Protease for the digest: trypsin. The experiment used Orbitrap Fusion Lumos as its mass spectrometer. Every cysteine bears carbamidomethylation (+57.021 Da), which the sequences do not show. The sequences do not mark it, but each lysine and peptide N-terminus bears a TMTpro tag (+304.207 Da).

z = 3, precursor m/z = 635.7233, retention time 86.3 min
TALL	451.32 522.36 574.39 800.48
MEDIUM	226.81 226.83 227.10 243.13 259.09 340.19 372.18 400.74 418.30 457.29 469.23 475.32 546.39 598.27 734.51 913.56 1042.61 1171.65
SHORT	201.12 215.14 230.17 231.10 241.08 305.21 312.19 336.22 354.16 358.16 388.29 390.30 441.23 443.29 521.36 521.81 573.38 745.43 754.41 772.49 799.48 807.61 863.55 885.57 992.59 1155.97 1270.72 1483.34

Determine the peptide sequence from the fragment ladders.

The precursor ion at m/z 635.7233 carries charge 3+, so its neutral mass is 1904.148 Da.

Start at 19.018 (water plus a proton) and follow the y series from the C-terminus:
y1 451.32: +432.30 = K(+304.21)
y2 522.36: +71.04 = A
y4 734.51: +212.15 = a gap, perhaps L/I + V
y5 863.55: +129.04 = E
y6 992.59: +129.04 = E
Going from the last y ion to the whole peptide (MH+): 912.57 = a gap of unknown composition

b ladder from the N-terminus, baseline proton = 1.007:
b1 418.30: +417.29 = L/I with the terminal +304.21
b2 475.32: +57.02 = G
b3 574.39: +99.07 = V
b5 800.48: +226.09 = a gap, perhaps E + P
b6 913.56: +113.08 = L/I
b7 1042.61: +129.05 = E
b8 1171.65: +129.04 = E
b9 1270.72: +99.07 = V
What is left from the last b ion to MH+ less water: 616.42 = a gap of unknown composition

b 1270.72 plus y 522.36 differs from the neutral mass plus two protons by 113.08 = L/I

What the steps support is LGV<gap 226.09>LEEVLAK; they leave the rest open. L stands for leucine or isoleucine, which have the same mass.

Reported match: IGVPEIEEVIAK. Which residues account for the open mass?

- PE: calculated 226.095, observed 226.09
Calculated mass 1904.148 Da; observed 1904.148 Da.

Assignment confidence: 99%
Labelled peaks: 574.39 is b3, 800.48 is b5, 522.36 is y2, 451.32 is y1, 469.23 is PEIE internal, 913.56 is b6, 227.10 is PE internal, 475.32 is b2, 1171.65 is b8, 259.09 is EE internal, 546.39 is a3, 418.30 is b1, 1042.61 is b7, 340.19 is PEI internal, 598.27 is PEIEE internal, 243.13 is EI internal, 734.51 is y4, 372.18 is EIE internal, 305.21 is cleaved tag, 241.08 is EE-H2O internal, 772.49 is a5, 863.55 is y5, 1270.72 is b9, 358.16 is EEV internal, 885.57 is a6, 215.14 is EI-CO internal, 390.30 is a1, 354.16 is EIE-H2O internal, 231.10 is EE-CO internal, 992.59 is y6